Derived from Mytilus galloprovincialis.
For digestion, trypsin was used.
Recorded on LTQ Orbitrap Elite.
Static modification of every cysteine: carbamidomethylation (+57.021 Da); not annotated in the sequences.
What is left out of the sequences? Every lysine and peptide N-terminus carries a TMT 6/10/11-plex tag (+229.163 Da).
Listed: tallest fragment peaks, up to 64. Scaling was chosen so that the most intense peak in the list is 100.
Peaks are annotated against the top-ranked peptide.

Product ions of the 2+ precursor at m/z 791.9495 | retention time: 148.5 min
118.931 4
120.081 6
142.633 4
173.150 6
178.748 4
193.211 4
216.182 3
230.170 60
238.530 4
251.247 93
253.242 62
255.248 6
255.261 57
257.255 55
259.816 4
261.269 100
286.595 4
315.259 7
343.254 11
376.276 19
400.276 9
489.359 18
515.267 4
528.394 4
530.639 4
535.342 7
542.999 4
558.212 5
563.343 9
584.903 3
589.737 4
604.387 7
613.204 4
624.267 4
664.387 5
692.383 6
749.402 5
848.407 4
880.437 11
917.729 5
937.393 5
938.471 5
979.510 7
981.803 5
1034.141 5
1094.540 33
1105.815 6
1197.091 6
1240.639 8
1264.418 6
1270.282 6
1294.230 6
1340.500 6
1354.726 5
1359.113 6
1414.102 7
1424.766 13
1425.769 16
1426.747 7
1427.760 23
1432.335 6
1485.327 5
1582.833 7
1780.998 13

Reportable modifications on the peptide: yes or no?
None.

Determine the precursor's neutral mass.
Applying (m/z − 1.00728) × 2 yields 1581.884 Da.

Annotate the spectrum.
intact tag 230.170
b8 1094.540
y1 376.276
y2 489.359
b1 343.254
b6 880.437
b3 563.343
b2 400.276
y9 1240.639
y3 604.387
a3 535.342
b7 979.510
a1 315.259
b4 692.383
a4 664.387
b5 749.402

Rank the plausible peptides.
LGYEGMVDLK
Certainty: 0.99

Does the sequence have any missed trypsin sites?
No missed cleavages.

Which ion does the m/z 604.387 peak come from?
For m/z 604.387, the assignment is y3: the last 3 residues (DLK), charge 1+.

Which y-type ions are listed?
y1, y2, y3 and y9.

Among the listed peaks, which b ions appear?
b1, b2, b3, b4, b5, b6, b7 and b8.